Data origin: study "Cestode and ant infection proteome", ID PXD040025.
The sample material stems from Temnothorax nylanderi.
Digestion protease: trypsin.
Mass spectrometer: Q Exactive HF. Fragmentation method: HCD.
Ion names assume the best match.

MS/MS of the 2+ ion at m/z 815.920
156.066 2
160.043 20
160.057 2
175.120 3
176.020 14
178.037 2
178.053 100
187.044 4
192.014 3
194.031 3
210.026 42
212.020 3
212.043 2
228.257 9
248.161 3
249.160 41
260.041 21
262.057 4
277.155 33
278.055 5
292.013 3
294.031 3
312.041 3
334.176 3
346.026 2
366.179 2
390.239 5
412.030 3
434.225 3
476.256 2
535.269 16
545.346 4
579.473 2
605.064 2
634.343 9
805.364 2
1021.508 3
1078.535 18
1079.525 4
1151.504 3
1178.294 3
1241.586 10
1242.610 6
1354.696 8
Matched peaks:
248.161  y2
249.160  a2
277.155  b2
334.176  int LYG
390.239  b3
434.225  y4
535.269  y5
634.343  y6
1021.508  y10
1078.535  y11
1079.525  b10-NH3
1241.586  y12
1354.696  y13
ID: YILYGSSNVVTGETK, probability 99%
Modified residues: none
Calculated mass: 1629.8250 Da
Bonds covered: 8 of 14
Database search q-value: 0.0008
Protein match: Synaptic vesicle membrane protein VAT-1 homolog-like (LOC112455602, A0A6J1PVY7)
Residues: 300-314